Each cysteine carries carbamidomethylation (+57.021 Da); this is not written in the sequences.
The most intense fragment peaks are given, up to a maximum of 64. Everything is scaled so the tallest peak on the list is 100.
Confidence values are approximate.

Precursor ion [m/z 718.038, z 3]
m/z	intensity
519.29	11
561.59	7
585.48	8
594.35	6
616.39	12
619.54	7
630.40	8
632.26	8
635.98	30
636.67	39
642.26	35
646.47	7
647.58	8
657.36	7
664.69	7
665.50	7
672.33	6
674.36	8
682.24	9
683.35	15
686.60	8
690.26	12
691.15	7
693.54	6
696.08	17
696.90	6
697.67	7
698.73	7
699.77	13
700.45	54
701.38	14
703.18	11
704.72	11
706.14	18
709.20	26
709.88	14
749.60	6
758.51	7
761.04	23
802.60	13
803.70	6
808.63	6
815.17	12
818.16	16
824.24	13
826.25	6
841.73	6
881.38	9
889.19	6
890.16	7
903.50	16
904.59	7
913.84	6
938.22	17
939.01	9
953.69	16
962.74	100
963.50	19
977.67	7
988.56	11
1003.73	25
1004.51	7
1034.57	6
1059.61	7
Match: DLPETTAYNLMTGLLQLMK - probable
Mods: none | Chemical formula: C95H158N22O30S2 | Theoretical neutral mass: 2151.0956 Da | Explained intensity: 30% | Cleavages seen: 10 of 18 | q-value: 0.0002 | Residues the ladder does not order: D1-L2, P3-T6, A7-L10, G13-L14
Annotation:
519.29	11	y4
561.59	7	unassigned
585.48	8	unassigned
594.35	6	unassigned
616.39	12	b11-H2O^2
619.54	7	unassigned
630.40	8	unassigned
632.26	8	y5
635.98	30	unassigned
636.67	39	unassigned
642.26	35	unassigned
646.47	7	unassigned
647.58	8	unassigned
657.36	7	b6
664.69	7	unassigned
665.50	7	unassigned
672.33	6	unassigned
674.36	8	unassigned
682.24	9	unassigned
683.35	15	unassigned
686.60	8	unassigned
690.26	12	unassigned
691.15	7	unassigned
693.54	6	unassigned
696.08	17	unassigned
696.90	6	unassigned
697.67	7	unassigned
698.73	7	unassigned
699.77	13	unassigned
700.45	54	unassigned
701.38	14	unassigned
703.18	11	unassigned
704.72	11	unassigned
706.14	18	unassigned
709.20	26	unassigned
709.88	14	unassigned
749.60	6	unassigned
758.51	7	unassigned
761.04	23	b14^2
802.60	13	y7
803.70	6	y7 iso1
808.63	6	unassigned
815.17	12	unassigned
818.16	16	unassigned
824.24	13	unassigned
826.25	6	unassigned
841.73	6	unassigned
881.38	9	b16^2
889.19	6	unassigned
890.16	7	unassigned
903.50	16	y8
904.59	7	y8 iso1
913.84	6	unassigned
938.22	17	b17^2
939.01	9	unassigned
953.69	16	unassigned
962.74	100	y17^2
963.50	19	unassigned
977.67	7	unassigned
988.56	11	unassigned
1003.73	25	b18^2
1004.51	7	unassigned
1034.57	6	y9
1059.61	7	unassigned

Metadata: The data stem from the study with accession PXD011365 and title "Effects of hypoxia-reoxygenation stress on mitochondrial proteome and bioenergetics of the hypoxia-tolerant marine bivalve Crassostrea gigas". Organism: Magallana gigas. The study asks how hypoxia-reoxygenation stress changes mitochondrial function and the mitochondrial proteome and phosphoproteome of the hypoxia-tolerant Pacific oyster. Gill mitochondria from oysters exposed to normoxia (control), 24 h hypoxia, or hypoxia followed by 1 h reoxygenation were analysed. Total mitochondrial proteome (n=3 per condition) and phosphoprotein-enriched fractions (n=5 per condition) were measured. Experimental condition: material: gill mitochondria; extract: phosphoprotein-enriched mitochondrial proteins. Protease: trypsin. Fragment tolerance: 0.5 m/z.